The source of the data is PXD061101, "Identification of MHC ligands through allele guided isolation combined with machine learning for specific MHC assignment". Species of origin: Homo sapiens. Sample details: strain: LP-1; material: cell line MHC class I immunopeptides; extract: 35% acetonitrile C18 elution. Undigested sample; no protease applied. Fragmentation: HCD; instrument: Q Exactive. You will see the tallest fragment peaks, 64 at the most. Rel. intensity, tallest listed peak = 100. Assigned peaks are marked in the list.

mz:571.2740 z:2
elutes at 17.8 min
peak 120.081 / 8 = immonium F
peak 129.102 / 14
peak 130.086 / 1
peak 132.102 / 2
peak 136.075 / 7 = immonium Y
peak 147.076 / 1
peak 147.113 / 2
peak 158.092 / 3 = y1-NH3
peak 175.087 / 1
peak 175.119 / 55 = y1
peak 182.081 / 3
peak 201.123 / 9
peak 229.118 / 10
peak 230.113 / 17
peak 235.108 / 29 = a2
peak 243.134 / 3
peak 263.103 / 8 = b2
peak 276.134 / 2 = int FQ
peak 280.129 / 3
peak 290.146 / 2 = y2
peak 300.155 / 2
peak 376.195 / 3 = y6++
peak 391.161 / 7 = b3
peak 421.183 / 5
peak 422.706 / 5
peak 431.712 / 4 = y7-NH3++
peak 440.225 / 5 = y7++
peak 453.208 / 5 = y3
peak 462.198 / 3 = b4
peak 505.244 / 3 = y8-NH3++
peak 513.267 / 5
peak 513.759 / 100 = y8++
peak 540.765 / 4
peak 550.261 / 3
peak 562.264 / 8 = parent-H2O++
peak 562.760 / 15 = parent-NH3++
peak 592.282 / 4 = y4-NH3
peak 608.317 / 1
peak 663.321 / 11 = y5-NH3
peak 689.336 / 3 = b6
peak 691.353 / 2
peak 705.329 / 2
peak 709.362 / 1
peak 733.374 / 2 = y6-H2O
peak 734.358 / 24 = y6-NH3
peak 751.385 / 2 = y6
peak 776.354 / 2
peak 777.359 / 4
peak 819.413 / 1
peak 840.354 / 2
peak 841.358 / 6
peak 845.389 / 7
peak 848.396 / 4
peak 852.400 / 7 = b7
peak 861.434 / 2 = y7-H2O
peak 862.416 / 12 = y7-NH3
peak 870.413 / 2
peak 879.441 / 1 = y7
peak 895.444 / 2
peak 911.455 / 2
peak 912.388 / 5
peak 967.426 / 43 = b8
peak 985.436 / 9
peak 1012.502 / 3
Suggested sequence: DFQAARYDR
Confidence in the match: 99%
Formula: C49H72N16O16
Monoisotopic mass: 1140.5312 Da
Precursor error: +1.9 ppm
Share of listed intensity explained: 72%
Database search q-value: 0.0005
Protein: Kelch-like protein 21 (KLHL21, Q9UJP4)
Species: Homo sapiens
Observed mass: 1140.533 Da